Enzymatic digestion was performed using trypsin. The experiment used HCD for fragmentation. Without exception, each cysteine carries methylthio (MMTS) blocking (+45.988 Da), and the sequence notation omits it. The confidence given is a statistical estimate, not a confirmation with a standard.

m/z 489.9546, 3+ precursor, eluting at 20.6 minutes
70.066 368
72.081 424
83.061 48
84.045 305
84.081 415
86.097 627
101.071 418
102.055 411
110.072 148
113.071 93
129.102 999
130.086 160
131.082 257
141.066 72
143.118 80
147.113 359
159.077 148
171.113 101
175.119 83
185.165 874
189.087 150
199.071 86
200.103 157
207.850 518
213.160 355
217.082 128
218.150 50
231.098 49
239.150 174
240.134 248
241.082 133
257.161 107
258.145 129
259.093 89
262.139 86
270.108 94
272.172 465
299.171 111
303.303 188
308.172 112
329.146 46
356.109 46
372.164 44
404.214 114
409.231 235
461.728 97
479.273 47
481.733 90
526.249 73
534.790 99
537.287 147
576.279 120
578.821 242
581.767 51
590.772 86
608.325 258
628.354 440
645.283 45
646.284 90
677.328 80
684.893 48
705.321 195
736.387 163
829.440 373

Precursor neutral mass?
Multiplying (m/z − 1.00728) by 3 gives a neutral mass of 1466.842 Da.

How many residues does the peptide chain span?
13 residues in total.

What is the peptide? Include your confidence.
VIVAQKPEAEQKK (99%)

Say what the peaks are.
imm. P	70.066
imm. V	72.081
imm. E-H2O	84.045
imm. K-NH3	84.081
imm. L/I	86.097
imm. Q	101.071
imm. E	102.055
y1-H2O	129.102
y1-NH3	130.086
y1	147.113
a2	185.165
b2	213.160
y4-NH3²⁺	258.145
internal-VAQ	299.171
internal-AEQ	329.146
y8²⁺	479.273
y9-NH3²⁺	534.790
y10²⁺	578.821
y11²⁺	628.354
y12²⁺	684.893
y7	829.440
Likely co-fragmented peptide: ASEEEDAQAQHPR [z=3] - b2 159.077, y1 175.119, y2 272.172, y3 409.231, y4 537.287, y5 608.325, y6 736.387